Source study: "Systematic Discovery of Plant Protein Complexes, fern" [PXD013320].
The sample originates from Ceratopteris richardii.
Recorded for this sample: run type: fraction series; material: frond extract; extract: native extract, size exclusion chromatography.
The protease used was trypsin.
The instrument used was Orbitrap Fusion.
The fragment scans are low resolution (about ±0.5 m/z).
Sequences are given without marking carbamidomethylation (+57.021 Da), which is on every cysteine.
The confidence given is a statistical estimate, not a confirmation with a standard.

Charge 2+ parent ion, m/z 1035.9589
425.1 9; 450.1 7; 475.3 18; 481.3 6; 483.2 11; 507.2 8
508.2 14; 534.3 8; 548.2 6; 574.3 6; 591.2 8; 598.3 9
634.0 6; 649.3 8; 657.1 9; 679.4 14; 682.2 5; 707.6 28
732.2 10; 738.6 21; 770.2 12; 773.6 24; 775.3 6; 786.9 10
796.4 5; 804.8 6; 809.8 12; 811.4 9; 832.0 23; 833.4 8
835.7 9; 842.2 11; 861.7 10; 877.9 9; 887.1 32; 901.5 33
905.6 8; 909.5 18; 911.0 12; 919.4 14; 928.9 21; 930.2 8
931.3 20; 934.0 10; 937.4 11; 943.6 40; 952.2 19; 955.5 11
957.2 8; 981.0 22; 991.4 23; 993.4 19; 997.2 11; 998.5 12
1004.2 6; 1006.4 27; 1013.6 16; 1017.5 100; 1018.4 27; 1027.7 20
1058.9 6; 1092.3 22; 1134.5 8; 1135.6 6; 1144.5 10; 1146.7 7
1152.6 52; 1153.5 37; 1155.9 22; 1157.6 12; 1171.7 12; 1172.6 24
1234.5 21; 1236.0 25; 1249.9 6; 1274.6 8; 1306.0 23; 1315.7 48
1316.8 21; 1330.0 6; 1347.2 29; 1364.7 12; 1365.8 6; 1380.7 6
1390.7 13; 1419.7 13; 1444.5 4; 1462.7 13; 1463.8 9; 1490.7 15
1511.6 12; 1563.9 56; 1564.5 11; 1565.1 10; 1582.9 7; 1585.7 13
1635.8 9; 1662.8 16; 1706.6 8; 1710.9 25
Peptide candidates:
  GFGFVTFYNESDAEAAMSK (high, 99%)
Modifications: none
Theoretical neutral mass: 2069.9041 Da
Error: -0.4 ppm
Explained intensity: 28%
Cleavages seen: 11 of 18
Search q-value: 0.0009
Protein match: RRM domain-containing protein (KP509_35G013000, A0A8T2QEP9)
Protein's organism: Ceratopteris richardii
Neutral mass: 2069.903 Da
Order taken from the database: G1-G3, N9-E10, A13-E14, A16-K19
Annotated peaks: [(507.2, "y5"), (707.6, "y7"), (732.2, "y13++"), (738.6, "b7-H2O"), (832.0, "y15++"), (901.5, "b8-H2O"), (905.6, "y16++"), (909.5, "y9"), (1152.6, "y11"), (1153.5, "y11 13C"), (1249.9, "b11"), (1315.7, "y12"), (1316.8, "y12 13C"), (1364.7, "b12"), (1365.8, "b12 13C"), (1462.7, "y13"), (1463.8, "y13 13C"), (1563.9, "y14"), (1635.8, "b15"), (1662.8, "y15")]